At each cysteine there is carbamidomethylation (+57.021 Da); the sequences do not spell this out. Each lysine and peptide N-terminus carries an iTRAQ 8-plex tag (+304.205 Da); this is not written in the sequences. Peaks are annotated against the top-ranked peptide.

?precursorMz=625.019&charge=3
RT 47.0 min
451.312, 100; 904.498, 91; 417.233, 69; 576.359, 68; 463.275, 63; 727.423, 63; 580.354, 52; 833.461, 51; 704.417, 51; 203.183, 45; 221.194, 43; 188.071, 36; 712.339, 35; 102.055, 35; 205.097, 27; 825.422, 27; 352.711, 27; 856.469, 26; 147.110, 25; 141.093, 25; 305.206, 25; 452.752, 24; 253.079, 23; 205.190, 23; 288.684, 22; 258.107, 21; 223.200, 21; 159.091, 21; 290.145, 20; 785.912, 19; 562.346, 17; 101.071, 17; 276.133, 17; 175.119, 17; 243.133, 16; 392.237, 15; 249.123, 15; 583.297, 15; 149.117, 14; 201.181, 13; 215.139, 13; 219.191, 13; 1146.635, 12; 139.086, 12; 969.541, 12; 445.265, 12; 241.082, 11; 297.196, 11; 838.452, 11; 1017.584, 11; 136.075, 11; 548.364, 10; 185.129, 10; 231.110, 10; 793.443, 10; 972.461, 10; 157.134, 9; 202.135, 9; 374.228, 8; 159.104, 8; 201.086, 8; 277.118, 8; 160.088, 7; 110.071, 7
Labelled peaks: 101.071 (imm. Q) | 102.055 (imm. E) | 157.134 (int. AL-CO) | 185.129 (int. AL) | 201.086 (int. EA) | 243.133 (int. LE) | 249.123 (int. EF-CO) | 258.107 (int. QE) | 277.118 (int. EF) | 392.237 (b1) | 445.265 (b2-H2O) | 451.312 (y1) | 463.275 (b2) | 548.364 (a3) | 562.346 (y2-H2O) | 576.359 (b3) | 580.354 (y2) | 704.417 (b4) | 727.423 (y3) | 833.461 (b5) | 838.452 (y4-H2O) | 856.469 (y4) | 904.498 (b6) | 969.541 (y5) | 1017.584 (b7) | 1146.635 (b8)
Candidate: SALQEALEFEK 99%
PTMs: only the fixed ones; Molecular formula: C70[13C]14H137N19[15N]2O26; Calculated monoisotopic mass: 1872.0454 Da; Explained intensity: 51%; Cleavages seen: 10 of 10; Neutral mass: 1872.035 Da; Residues the ladder does not order: none

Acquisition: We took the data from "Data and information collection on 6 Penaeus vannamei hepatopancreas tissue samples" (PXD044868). The sample under study is from Penaeus vannamei. Sample details: material: hepatopancreas; treatment: white spot syndrome virus infection; time: 12 h post infection. Digest: trypsin. Measured on Q Exactive HF.